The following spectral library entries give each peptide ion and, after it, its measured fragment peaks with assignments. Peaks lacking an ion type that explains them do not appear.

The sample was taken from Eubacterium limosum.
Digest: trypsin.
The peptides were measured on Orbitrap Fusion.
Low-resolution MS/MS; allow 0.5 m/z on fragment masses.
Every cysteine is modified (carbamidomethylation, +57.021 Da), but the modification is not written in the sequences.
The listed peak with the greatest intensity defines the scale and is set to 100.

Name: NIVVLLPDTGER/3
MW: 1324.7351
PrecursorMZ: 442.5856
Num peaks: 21
200.1 8 a2
228.1 8 b2
326.9 19 b6^2+
328.8 16 y6-H2O^2+
337.8 100 y6^2+
361.1 3 y3
375.4 2 b7^2+
394.2 3 y7^2+
432.9 3 b8^2+
483.5 3 b9^2+
539.4 18 b5
549.9 29 y10^2+
577.3 3 y5
635.4 7 b6-NH3
636.4 2 b6-NH3 M+1
652.4 27 b6
653.4 8 b6 M+1
656.3 6 y6-H2O
657.5 2 y6-H2O M+1
674.3 21 y6
675.4 5 y6 M+1
How sure: almost certain